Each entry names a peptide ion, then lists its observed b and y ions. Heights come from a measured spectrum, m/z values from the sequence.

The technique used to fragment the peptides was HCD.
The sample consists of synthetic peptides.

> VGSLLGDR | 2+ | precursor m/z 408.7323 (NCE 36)
157.097 34 b2
175.119 70 y1
244.129 16 b3
290.146 4 y2
347.167 52 y3
460.251 81 y4
573.336 23 y5
642.346 3 b7
660.367 38 y6
717.389 100 y7

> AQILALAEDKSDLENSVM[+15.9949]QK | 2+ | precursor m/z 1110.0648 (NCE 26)
200.103 57 b2
275.171 20 y2
313.187 97 b3
422.207 100 y3
426.271 52 b4
497.308 97 b5
521.275 21 y4
610.392 82 b6
681.429 28 b7
722.350 59 y6
810.472 24 b8
851.393 30 y7
861.914 18 y15 2+
953.975 21 y17 2+
964.477 54 y8
1079.504 27 y9
1166.536 63 y10
1255.653 59 b12
1294.631 27 y11
1368.737 26 b13
1409.658 20 y12
1497.780 15 b14
1609.737 20 y14

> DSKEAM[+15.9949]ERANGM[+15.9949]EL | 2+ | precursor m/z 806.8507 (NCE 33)
132.102 11 y1
203.066 17 b2
331.161 32 b3
408.180 13 y3
460.204 100 b4
465.201 10 y4
531.241 21 b5
579.244 9 y5
603.264 15 b11 2+
676.782 18 b12 2+
705.821 29 y12 2+
741.303 48 b13 2+
749.337 43 y13 2+
806.383 32 y7
935.425 31 y8
963.420 13 b8
1082.460 11 y9
1148.500 20 b10
1153.498 41 y10
1282.540 38 y11

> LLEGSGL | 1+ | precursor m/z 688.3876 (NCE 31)
132.102 8 y1
189.123 36 y2
227.175 100 b2
276.155 24 y3
333.177 11 y4
356.218 21 b3
413.239 8 b4
462.219 32 y5
500.271 7 b5
557.293 11 b6
575.304 12 y6

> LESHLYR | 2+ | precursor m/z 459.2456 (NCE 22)
175.119 9 y1
243.134 40 b2
294.666 14 y4 2+
330.166 5 b3
338.182 100 y2
402.704 29 y6 2+
451.266 19 y3
467.225 6 b4
580.309 7 b5
588.325 13 y4
675.357 80 y5
743.372 3 b6
804.400 17 y6

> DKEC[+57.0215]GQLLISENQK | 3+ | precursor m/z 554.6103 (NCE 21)
147.113 2 y1
244.129 2 b2
275.171 1 y2
303.148 5 y5 2+
359.645 8 b6 2+
359.690 22 y6 2+
389.214 5 y3
416.187 30 b7 2+
416.232 5 y7 2+
472.729 42 b8 2+
518.257 12 y4
529.271 15 b9 2+
533.202 2 b4
572.787 6 b10 2+
605.289 94 y5
645.330 1 y11 2+
709.851 3 y12 2+
718.373 100 y6
758.359 1 b13 2+
773.898 2 y13 2+
831.367 45 b7
944.451 36 b8
1057.535 2 b9

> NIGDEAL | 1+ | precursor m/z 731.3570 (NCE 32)
132.102 16 y1
203.139 21 y2
228.134 100 b2
285.156 19 b3
400.183 30 b4
529.225 23 b5
600.262 21 b6
617.314 7 y6

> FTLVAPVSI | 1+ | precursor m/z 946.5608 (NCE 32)
132.102 1 y1
219.134 27 y2
249.123 22 b2
318.202 6 y3
362.207 28 b3
415.255 100 y4
461.276 18 b4
486.292 32 y5
532.313 7 b5
629.366 4 b6

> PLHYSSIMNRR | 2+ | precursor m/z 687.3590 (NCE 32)
175.119 100 y1
348.203 33 b3
582.291 100 y9 2+
638.833 33 y10 2+
863.452 17 y7
1026.515 17 y8
1199.599 33 b10

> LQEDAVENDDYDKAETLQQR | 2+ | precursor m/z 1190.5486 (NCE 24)
645.368 33 y5
845.448 33 y7
947.943 100 y16 2+
973.543 67 y8
1069.977 33 y18 2+
1251.633 33 y10

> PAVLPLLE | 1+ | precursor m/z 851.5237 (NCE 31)
169.097 30 b2
261.145 20 y2
268.166 100 b3
374.229 5 y3
381.250 45 b4
471.281 93 y4
478.302 21 b5
584.365 13 y5
591.386 26 b6
704.471 12 b7